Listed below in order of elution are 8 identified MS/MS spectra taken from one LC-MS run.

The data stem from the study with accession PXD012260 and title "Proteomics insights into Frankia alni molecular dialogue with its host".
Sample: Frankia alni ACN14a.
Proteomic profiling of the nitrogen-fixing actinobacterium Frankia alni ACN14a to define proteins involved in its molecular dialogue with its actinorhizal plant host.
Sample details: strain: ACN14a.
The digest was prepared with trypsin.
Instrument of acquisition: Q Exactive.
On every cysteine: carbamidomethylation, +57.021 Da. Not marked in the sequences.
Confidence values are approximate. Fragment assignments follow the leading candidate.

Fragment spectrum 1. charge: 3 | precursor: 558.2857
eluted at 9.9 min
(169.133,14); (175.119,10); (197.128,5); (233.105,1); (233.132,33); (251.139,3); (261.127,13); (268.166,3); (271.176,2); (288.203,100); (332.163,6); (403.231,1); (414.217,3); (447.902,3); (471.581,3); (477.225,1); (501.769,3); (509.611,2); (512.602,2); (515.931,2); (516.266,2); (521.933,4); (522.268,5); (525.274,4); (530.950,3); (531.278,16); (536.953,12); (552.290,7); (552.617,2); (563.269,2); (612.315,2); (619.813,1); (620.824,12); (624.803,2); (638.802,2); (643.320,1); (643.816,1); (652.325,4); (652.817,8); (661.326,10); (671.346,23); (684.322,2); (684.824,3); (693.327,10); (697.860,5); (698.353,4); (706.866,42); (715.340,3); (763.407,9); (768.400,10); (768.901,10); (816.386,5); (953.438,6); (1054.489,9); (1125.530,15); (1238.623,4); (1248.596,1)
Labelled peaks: 288.203: y2, 706.866: y12^2+, 233.132: a2, 671.346: y11^2+, 261.127: b2, 536.953: p-CH4SO^3+, 620.824: y10^2+, 693.327: b12^2+, 175.119: y1, 763.407: y13^2+, 552.290: y9^2+, 332.163: b3, 697.860: y12-H2O^2+, 197.128: b2-CH4SO, 698.353: y12-NH3^2+, 268.166: b3-CH4SO, 447.902: y11^3+, 471.581: y12^3+, 501.769: y8^2+, 684.824: b12-H2O^2+ iso1, 612.315: y10-NH3^2+, 271.176: y2-NH3, 684.322: b12-H2O^2+, 403.231: y3
Top candidate: M(ox)LATHTGRKEEDIR
How sure: 99%

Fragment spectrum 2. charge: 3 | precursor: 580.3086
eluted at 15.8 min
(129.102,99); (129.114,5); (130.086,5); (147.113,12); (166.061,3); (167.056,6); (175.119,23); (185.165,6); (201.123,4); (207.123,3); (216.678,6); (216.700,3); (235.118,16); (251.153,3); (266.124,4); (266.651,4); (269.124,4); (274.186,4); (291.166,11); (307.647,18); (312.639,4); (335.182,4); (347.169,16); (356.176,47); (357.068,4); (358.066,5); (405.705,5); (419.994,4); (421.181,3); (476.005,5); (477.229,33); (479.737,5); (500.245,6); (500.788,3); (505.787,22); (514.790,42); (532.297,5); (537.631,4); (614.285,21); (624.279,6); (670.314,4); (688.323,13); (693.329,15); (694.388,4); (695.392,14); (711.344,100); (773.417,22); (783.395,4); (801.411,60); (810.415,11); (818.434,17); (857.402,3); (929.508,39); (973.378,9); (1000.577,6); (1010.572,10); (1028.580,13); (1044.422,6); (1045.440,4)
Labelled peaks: 711.344: y7, 129.102: y1-H2O, 801.411: b7, 356.176: y7^2+, 514.790: b9^2+, 929.508: b8, 477.229: y5, 505.787: b9-H2O^2+, 773.417: a7, 614.285: y6, 307.647: y6^2+, 235.118: internal-PH, 347.169: y7-H2O^2+, 693.329: y7-H2O, 1028.580: b9, 688.323: b6, 147.113: y1, 291.166: y3, 810.415: y8, 1010.572: b9-H2O, 1000.577: a9, 500.245: b4, 129.114: imm. R, 130.086: y1-NH3, 405.705: y8^2+, 670.314: b6-H2O, 783.395: b7-H2O, 201.123: a2, 421.181: internal-PHGE, 207.123: internal-PH-CO
Top candidate: EVRDTSLKVPHGESGK
How sure: 99%

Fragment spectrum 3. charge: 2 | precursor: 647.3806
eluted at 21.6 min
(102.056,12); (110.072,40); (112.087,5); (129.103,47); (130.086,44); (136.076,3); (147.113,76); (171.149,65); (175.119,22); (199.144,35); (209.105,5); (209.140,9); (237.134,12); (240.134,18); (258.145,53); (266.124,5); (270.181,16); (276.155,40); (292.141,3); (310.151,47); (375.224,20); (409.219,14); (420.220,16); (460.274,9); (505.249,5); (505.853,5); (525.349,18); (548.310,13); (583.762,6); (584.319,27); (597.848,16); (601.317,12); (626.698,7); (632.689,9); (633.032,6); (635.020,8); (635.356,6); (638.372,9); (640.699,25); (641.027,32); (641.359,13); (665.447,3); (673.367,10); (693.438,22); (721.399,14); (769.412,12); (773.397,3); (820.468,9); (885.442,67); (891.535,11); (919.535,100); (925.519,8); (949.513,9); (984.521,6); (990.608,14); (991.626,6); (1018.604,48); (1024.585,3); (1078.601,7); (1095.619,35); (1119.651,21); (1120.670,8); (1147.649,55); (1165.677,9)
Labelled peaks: 919.535: b9, 147.113: y1, 171.149: a2, 1147.649: b11, 258.145: y2-H2O, 1018.604: b10, 129.103: y1-H2O, 130.086: y1-NH3, 276.155: y2, 199.144: b2, 1095.619: y10, 693.438: b7, 1119.651: a11, 375.224: y3, 525.349: b5, 597.848: y11^2+, 270.181: b3, 990.608: a10, 548.310: y10^2+, 601.317: y5, 769.412: y7, 102.056: imm. E, 891.535: a9, 460.274: b9^2+, 638.372: p-H2O^2+, 925.519: y8, 1078.601: y10-NH3, 112.087: imm. R-NH3, 1024.585: y9, 665.447: a7
Top candidate: VVAVRPAPEVEK
How sure: 99%
Another precursor seems to contribute: TAHVPDAAAVGER [z=2] - 175.119: y1, 310.151: b3, 409.219: b4, 673.367: y7, 885.442: y9

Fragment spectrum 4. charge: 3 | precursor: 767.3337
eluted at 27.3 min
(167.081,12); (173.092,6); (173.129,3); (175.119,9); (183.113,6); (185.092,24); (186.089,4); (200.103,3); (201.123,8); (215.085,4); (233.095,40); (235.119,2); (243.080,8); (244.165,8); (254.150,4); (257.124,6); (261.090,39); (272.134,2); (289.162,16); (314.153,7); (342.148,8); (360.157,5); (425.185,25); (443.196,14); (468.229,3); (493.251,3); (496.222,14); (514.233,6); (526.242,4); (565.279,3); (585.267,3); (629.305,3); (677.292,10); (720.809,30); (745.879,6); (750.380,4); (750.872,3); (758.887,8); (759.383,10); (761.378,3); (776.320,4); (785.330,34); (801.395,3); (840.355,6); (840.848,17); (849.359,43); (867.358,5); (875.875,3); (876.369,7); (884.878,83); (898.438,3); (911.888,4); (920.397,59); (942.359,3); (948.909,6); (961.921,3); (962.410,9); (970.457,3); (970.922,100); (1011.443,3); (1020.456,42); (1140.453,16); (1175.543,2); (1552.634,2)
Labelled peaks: 970.922: y17^2+, 884.878: y15^2+, 920.397: y16^2+, 849.359: y14^2+, 1020.456: y18^2+, 233.095: a2, 261.090: b2, 785.330: y13^2+, 720.809: y12^2+, 840.848: y14-NH3^2+, 1140.453: y9, 289.162: y2, 443.196: b4-H2O, 677.292: y11^2+, 175.119: y1, 962.410: y17-NH3^2+, 342.148: b3-H2O, 201.123: internal-VT, 243.080: b2-H2O, 876.369: y15-NH3^2+, 183.113: internal-VT-H2O, 173.092: internal-TA, 840.355: y14-H2O^2+, 514.233: b5-H2O, 360.157: b3, 911.888: y16-NH3^2+, 776.320: y13-H2O^2+, 173.129: internal-VT-CO, 1011.443: y18-H2O^2+, 200.103: internal-AQ, 875.875: y15-H2O^2+, 961.921: y17-H2O^2+, 629.305: b12^2+, 585.267: b6-H2O, 942.359: y7, 1552.634: y13-NH3, 272.134: y2-NH3
Top candidate: EMVTAAQESGRPTGCCFENR
How sure: 99%

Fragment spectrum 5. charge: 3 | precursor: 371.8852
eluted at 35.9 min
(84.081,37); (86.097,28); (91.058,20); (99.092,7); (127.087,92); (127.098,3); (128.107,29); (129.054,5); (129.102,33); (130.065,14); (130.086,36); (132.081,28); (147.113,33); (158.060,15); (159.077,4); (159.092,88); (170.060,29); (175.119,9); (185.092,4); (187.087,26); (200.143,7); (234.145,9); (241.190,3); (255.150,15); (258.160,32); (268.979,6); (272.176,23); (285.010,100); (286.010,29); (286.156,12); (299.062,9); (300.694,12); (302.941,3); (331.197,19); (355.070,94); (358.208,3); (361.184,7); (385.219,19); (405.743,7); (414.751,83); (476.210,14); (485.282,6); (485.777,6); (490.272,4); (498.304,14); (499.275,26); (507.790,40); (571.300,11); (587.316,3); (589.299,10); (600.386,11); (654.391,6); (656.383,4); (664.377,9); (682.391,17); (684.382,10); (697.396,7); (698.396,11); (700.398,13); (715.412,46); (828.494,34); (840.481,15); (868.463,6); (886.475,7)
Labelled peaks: 159.092: imm. W, 414.751: y7^2+, 715.412: y6, 507.790: y8^2+, 84.081: imm. K-NH3, 130.086: y1-NH3, 828.494: y7, 147.113: y1, 129.102: y1-H2O, 258.160: a2, 86.097: imm. L/I, 499.275: y8-NH3^2+, 331.197: y3, 385.219: internal-LDR, 498.304: internal-LDRL, 286.156: b2, 300.694: y5^2+, 600.386: y5, 571.300: internal-WLDR, 234.145: y2, 405.743: y7-H2O^2+, 697.396: y6-H2O, 358.208: y6^2+
Top candidate: VWLDRLPSK
How sure: 99%

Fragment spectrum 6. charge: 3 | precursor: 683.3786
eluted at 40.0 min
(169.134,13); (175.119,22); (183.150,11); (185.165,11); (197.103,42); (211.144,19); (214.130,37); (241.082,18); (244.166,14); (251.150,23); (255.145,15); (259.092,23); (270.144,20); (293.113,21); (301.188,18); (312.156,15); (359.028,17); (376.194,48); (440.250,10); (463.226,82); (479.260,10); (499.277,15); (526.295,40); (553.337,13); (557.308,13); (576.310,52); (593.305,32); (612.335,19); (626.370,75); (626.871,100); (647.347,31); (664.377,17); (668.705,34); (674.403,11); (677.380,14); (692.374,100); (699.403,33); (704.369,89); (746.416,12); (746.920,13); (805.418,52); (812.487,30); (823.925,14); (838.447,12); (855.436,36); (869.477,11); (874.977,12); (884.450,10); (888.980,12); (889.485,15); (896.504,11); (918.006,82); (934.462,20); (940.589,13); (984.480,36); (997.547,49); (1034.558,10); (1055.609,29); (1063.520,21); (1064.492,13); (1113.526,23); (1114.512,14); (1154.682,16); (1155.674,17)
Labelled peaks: 918.006: y17^2+, 997.547: y9, 197.103: b2-NH3, 526.295: b10^2+, 214.130: b2, 175.119: y1, 612.335: y17^3+, 255.145: y2-NH3, 499.277: y9^2+, 889.485: b17^2+ iso1, 677.380: p-H2O^3+, 746.920: b14^2+ iso1, 557.308: y5, 746.416: b14^2+, 888.980: b17^2+, 869.477: y16^2+, 1034.558: b10-NH3
Top candidate: GRPGPMTVVRPPFVPSTPR
How sure: 90%
Another precursor seems to contribute: HLVENVYEEETGALSGSGR [z=3] - 251.150: b2, 376.194: y4, 463.226: y5, 479.260: b4, 576.310: y6, 593.305: b5, 647.347: y7, 692.374: b6, 704.369: y8, 805.418: y9, 855.436: b7, 934.462: y10, 984.480: b8, 1113.526: b9

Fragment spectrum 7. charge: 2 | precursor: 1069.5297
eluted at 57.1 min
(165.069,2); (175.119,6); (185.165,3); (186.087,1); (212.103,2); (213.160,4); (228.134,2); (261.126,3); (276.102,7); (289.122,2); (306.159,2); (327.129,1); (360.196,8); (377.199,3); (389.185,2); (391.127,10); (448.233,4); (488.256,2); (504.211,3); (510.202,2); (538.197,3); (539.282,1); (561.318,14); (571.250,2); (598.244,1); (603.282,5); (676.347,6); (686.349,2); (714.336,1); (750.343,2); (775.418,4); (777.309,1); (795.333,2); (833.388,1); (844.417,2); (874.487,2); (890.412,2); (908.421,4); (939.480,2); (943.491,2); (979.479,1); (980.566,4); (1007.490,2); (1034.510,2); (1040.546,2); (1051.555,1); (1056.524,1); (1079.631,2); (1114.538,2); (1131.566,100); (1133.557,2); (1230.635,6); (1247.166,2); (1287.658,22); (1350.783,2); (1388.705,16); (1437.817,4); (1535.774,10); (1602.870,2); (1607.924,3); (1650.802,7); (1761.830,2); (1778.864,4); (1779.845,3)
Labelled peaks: 1131.566: y10, 1287.658: y12, 1388.705: y13, 561.318: y5, 1535.774: y14, 391.127: internal-M(ox)QD, 360.196: b3, 276.102: internal-M(ox)Q, 1650.802: y15, 175.119: y1, 1230.635: y11, 676.347: y6, 603.282: b5, 213.160: b2, 1778.864: y16, 775.418: y7, 448.233: y4, 908.421: b8, 377.199: y3, 185.165: a2, 504.211: internal-IM(ox)QD, 538.197: internal-M(ox)QDF, 261.126: internal-IM(ox), 943.491: b9-CH4SO, 1007.490: b9, 890.412: b8-H2O, 306.159: y2, 389.185: internal-IM(ox)Q, 1040.546: b10-CH4SO, 750.343: b6, 844.417: b8-CH4SO, 1114.538: y10-NH3, 1034.510: y9, 874.487: y8, 686.349: y13-NH3^2+, 488.256: b4, 833.388: b7-H2O, 539.282: b5-CH4SO
Top candidate: VIM(ox)QDFTGVPCVVDLAAMR
How sure: 99%
Another precursor seems to contribute: NAETGAAVPMTAEDQIAVSGTLVGGAVASIHLR [z=3] - 186.087: b2, 980.566: y10, 1079.631: y11, 1350.783: y14, 1437.817: y15, 1607.924: y17

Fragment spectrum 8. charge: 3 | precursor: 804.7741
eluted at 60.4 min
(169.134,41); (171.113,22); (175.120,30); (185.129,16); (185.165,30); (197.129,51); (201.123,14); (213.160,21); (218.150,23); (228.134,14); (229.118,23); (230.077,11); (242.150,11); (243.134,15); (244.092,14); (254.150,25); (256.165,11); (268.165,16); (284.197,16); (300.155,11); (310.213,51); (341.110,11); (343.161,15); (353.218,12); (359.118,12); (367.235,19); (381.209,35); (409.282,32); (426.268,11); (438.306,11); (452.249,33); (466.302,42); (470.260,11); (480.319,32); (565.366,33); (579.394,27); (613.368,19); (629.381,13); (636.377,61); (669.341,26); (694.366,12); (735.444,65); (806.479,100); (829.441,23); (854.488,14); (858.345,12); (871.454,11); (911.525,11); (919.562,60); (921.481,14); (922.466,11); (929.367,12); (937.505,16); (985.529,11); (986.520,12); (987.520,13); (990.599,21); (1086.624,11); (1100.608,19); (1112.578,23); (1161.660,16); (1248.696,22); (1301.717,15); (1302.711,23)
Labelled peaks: 806.479: y8, 735.444: y7, 636.377: y6, 919.562: y9, 310.213: internal-PVL, 197.129: internal-VP, 466.302: b5, 169.134: internal-VP-CO, 381.209: y3, 452.249: y4, 565.366: b6, 480.319: internal-PVLVA, 409.282: internal-VPVL, 185.165: internal-VL-CO, 254.150: b3, 218.150: y2, 1302.711: y14-NH3, 229.118: internal-VE, 171.113: internal-VA, 1248.696: y13, 213.160: internal-VL, 990.599: y10, 185.129: internal-AL, 1161.660: y12, 284.197: internal-LVA, 1301.717: y14-H2O, 343.161: internal-VEN, 201.123: y2-NH3, 244.092: internal-EN, 353.218: b4, 359.118: internal-END, 341.110: internal-END-H2O, 300.155: internal-AVE, 438.306: a5, 242.150: internal-AVA, 256.165: internal-ALA, 230.077: internal-ND
Top candidate: GVPVLVAVENDASGNALAVALAYAK
How sure: 99%